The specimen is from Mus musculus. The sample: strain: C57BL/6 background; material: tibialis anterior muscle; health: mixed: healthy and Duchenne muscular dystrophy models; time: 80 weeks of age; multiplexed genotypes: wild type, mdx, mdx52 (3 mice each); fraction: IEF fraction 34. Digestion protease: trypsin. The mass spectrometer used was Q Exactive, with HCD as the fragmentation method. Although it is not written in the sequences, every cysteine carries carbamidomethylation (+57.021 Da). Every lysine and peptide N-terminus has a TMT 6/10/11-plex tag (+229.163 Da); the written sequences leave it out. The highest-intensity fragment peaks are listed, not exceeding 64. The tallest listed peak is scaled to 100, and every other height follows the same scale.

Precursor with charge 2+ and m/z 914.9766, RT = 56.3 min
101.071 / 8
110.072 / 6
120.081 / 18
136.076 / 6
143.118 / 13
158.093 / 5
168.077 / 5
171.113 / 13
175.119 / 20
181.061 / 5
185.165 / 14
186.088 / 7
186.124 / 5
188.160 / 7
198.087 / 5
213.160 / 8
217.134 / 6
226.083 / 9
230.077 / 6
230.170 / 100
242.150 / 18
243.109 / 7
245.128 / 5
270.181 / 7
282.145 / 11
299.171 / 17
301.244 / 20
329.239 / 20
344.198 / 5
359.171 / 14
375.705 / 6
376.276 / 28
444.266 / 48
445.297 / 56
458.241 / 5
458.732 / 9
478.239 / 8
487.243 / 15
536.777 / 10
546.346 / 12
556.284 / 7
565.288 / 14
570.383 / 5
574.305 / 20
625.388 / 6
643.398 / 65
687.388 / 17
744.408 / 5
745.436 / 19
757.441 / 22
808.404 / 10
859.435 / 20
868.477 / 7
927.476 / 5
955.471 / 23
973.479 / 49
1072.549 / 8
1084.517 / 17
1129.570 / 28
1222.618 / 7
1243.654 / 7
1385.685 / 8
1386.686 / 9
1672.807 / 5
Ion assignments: y1 = 175.119; y6 = 745.436; y11 = 1222.618; y12 = 1385.685; b1 = 329.239; b2 = 444.266; b6 = 808.404; b7 = 955.471; b8 = 1084.517; y1-NH3 = 158.093; a1 = 301.244; a7 = 927.476; internal-PFN = 359.171; internal-PFNV = 458.241; imm. F = 120.081; imm. Y = 136.076; tag ion = 230.170; y12+i = 1386.686
First choice: VDYSGGFEPFNVLR
Estimated probability: 99%
Modifications: only the fixed ones | Chemical formula: C82[13C]4H126N19[15N]O24 | Calculated monoisotopic mass: 1827.9358 Da | Precursor mass error: +1.5 ppm | Intensity explained: 37% | Bonds covered: 7 of 13 | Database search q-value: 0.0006 | Source protein: Double-strand break repair protein MRE11 (Mre11, Q61216) | Species: Mus musculus | Neutral mass: 1827.939 Da